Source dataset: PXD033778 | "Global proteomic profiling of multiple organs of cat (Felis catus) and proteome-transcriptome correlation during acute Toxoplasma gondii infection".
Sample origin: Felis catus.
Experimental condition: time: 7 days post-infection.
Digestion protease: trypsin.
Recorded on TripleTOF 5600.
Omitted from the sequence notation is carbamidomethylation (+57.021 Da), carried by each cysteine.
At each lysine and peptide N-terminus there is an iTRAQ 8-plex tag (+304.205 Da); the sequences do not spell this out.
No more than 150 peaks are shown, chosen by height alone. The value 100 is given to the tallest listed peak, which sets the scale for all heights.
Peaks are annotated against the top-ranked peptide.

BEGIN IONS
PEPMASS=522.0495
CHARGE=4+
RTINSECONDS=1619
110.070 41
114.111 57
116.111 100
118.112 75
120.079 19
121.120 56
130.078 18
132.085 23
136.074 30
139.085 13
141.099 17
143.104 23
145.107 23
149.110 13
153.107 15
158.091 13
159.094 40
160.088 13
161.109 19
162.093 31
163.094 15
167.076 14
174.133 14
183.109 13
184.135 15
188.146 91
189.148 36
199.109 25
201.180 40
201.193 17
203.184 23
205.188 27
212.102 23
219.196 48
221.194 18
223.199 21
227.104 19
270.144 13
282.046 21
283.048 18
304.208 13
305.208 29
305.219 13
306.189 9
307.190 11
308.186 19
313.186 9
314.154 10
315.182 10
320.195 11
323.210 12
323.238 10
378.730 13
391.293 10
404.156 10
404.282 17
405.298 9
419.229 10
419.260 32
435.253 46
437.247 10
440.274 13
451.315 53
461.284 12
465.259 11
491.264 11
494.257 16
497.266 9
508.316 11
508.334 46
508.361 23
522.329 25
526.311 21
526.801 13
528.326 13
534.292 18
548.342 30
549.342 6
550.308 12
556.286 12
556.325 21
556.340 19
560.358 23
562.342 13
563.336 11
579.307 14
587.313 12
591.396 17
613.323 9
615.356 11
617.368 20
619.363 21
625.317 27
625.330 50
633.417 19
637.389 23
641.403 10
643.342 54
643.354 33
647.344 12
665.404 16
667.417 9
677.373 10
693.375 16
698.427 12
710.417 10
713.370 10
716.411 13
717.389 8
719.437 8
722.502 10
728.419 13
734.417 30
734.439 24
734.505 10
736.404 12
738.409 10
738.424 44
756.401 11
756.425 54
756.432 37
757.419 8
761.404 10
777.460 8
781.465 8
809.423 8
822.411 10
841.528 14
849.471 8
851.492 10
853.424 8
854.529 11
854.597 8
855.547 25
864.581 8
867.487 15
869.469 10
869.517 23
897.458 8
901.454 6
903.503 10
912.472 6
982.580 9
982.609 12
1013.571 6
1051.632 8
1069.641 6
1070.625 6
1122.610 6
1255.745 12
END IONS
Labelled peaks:
451.315  y1
508.334  y2
637.389  y3
734.439  y4
419.260  b1
556.325  b2
643.342  b3
756.432  b4
869.517  b5
435.253  b5++
982.609  b6
1069.641  b7
619.363  b9++
716.411  y4-H2O
270.144  b2-NH3++
625.330  b3-H2O
738.424  b4-H2O
851.492  b5-H2O
1051.632  b7-H2O
526.311  b7-H2O++
526.801  b7-NH3++
809.423  b13-NH3++
528.326  a2
615.356  a3
110.070  Imm-H
114.111  reporter
116.111  reporter
118.112  reporter
121.120  reporter
Best hit: NHSIILSAPNPEGK
Match confidence: 0.99
Share of listed intensity explained: 32%; Cleavages seen: 12 of 13; Taxon: Felis catus; Stretches of unproven order: A8-P9